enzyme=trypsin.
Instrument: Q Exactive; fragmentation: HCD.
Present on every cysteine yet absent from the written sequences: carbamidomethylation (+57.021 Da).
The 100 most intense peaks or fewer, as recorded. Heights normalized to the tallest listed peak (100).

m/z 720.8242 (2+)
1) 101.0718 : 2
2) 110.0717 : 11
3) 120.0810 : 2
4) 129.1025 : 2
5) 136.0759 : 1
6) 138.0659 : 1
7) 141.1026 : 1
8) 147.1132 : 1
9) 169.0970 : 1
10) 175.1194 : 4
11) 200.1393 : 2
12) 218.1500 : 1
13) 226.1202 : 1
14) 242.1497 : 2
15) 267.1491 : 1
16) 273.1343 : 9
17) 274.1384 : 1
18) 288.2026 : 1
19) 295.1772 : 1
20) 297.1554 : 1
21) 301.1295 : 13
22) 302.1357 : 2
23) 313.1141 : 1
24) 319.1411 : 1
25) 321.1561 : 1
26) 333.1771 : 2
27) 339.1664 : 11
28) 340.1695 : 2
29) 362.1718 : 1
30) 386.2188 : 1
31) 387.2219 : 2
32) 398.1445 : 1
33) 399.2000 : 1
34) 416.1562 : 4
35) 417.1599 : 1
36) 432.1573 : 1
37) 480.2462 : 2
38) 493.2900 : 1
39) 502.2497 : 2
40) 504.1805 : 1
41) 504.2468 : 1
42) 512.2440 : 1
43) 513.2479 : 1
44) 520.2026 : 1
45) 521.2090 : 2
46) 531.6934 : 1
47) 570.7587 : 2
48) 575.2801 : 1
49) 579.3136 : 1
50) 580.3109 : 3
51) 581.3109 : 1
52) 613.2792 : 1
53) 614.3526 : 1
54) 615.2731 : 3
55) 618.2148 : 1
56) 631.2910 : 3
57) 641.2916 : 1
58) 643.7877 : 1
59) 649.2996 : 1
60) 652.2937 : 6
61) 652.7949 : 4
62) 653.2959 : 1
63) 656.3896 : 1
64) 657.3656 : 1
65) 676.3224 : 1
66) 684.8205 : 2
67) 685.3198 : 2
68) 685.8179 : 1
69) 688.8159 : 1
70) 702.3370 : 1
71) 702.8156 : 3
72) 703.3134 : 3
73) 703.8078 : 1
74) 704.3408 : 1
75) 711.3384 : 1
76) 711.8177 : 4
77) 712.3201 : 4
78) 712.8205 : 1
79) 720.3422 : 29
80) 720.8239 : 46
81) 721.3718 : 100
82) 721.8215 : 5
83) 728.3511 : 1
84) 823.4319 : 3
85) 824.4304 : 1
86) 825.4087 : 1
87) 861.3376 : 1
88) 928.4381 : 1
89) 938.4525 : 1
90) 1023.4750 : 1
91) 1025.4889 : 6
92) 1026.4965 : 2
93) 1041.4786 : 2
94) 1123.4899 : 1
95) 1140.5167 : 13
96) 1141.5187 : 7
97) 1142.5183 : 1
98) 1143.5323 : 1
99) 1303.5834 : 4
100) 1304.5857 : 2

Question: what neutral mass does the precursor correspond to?
M = (m/z − 1.00728) × 2 = 1439.634 Da.

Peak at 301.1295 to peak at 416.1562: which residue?
The two peaks differ by 115.0267; this matches asparagine (N) with deamidation, residue mass 115.0269.

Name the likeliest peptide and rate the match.
HYN[Deamidated]SDKDLYER (99%)

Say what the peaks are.
imm H: 110.0717
imm Y: 136.0759
y1: 175.1194
a2: 273.1343
a2 iso1: 274.1384
b2: 301.1295
b2 iso1: 302.1357
y5-H2O²⁺: 339.1664
b3-H2O: 398.1445
b3: 416.1562
b3 iso1: 417.1599
y8-H2O²⁺: 504.2468
y8²⁺: 513.2479
y9²⁺: 570.7587
y4: 580.3109
y4 iso1: 581.3109
b5: 618.2148
y10²⁺: 652.2937
y10²⁺ iso1: 652.7949
y10²⁺ iso2: 653.2959
p-H2O²⁺: 711.8177
p-H2O²⁺ iso1: 712.3201
p-H2O²⁺ iso2: 712.8205
p²⁺: 720.8239
y6: 823.4319
y6 iso1: 824.4304
b7: 861.3376
y7: 938.4525
y8: 1025.4889
y8 iso1: 1026.4965
y9-NH3: 1123.4899
y9: 1140.5167
y9 iso1: 1141.5187
y9 iso2: 1142.5183
y10: 1303.5834
y10 iso1: 1304.5857

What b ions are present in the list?
b2, b3, b5 and b7.

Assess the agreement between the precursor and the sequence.
Calculated m/z 720.8231 implies an error of +1.5 ppm.

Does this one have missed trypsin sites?
The count is 1, after K6.

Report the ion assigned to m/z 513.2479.
Peak at m/z 513.2479, assigned y8²⁺: the last 8 residues (SDKDLYER), charge 2+.